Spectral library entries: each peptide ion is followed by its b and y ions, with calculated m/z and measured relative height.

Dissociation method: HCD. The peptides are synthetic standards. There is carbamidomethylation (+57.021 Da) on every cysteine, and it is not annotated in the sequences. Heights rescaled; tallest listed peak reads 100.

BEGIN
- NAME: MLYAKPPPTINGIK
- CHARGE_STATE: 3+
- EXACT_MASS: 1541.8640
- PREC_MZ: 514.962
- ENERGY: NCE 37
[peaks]
[147.113] 9 <y_1>
[245.132] 20 <b_2>
[260.197] 2 <y_2>
[317.218] 4 <y_3>
[371.727] 8 <y_7++>
[408.195] 3 <b_3>
[420.253] 36 <y_8++>
[431.261] 9 <y_4>
[468.779] 45 <y_9++>
[532.827] 6 <y_10++>
[544.345] 7 <y_5>
[568.345] 3 <y_11++>
[645.393] 7 <y_6>
[649.877] 2 <y_12++>
[704.380] 2 <b_6>
[742.446] 35 <y_7>
[839.499] 57 <y_8>
[936.551] 100 <y_9>
[1064.646] 2 <y_10>
[1135.683] 1 <y_11>
END

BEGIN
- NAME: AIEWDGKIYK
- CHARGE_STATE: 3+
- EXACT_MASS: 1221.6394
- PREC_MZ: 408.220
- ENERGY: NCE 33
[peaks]
[147.113] 81 <y_1>
[185.128] 33 <b_2>
[276.181] 1 <y_4++>
[304.692] 19 <y_5++>
[310.176] 100 <y_2>
[314.171] 4 <b_3>
[362.205] 14 <y_6++>
[423.260] 50 <y_3>
[455.245] 12 <y_7++>
[519.766] 4 <y_8++>
[551.355] 9 <y_4>
[608.377] 64 <y_5>
[723.404] 95 <y_6>
[909.483] 20 <y_7>
[1038.526] 5 <y_8>
END

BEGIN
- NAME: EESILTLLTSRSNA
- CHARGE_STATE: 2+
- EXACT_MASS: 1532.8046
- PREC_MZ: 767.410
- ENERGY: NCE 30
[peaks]
[204.098] 2 <y_2>
[259.092] 18 <b_2>
[291.130] 3 <y_3>
[346.124] 24 <b_3>
[447.231] 11 <y_4>
[459.209] 15 <b_4>
[534.263] 28 <y_5>
[572.293] 5 <b_5>
[635.311] 63 <y_6>
[673.340] 4 <b_6>
[748.395] 80 <y_7>
[786.424] 3 <b_7>
[861.479] 48 <y_8>
[962.527] 100 <y_9>
[1075.611] 65 <y_10>
[1188.695] 7 <y_11>
[1243.689] 5 <b_11>
[1275.727] 14 <y_12>
END

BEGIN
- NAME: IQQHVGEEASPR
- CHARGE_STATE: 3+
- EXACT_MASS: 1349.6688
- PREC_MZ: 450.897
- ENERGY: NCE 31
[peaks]
[175.119] 8 <y_1>
[242.150] 10 <b_2>
[254.137] 2 <b_4++>
[272.172] 13 <y_2>
[359.204] 17 <y_3>
[370.208] 2 <b_3>
[396.704] 2 <b_7++>
[430.241] 32 <y_4>
[491.241] 29 <y_9++>
[507.267] 7 <b_4>
[555.270] 2 <y_10++>
[559.283] 25 <y_5>
[606.336] 2 <b_5>
[619.300] 6 <y_11++>
[688.326] 12 <y_6>
[745.348] 100 <y_7>
[792.400] 4 <b_7>
[844.416] 47 <y_8>
[981.475] 19 <y_9>
END

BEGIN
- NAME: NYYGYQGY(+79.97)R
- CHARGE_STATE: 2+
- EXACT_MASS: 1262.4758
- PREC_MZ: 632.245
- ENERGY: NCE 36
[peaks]
[175.119] 32 <y_1>
[278.114] 23 <b_2>
[418.149] 5 <y_2>
[441.177] 16 <b_3>
[475.170] 34 <y_3>
[603.229] 7 <y_4>
[766.292] 21 <y_5>
[823.313] 100 <y_6>
[986.377] 82 <y_7>
END

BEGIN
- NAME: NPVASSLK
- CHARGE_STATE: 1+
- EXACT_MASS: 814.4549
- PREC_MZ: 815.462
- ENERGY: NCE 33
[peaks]
[147.113] 22 <y_1>
[212.103] 52 <b_2>
[260.197] 13 <y_2>
[311.171] 96 <b_3>
[347.229] 30 <y_3>
[382.208] 82 <b_4>
[434.261] 75 <y_4>
[469.241] 34 <b_5>
[505.298] 100 <y_5>
[556.273] 15 <b_6>
[604.366] 15 <y_6>
[669.357] 11 <b_7>
[701.419] 63 <y_7>
END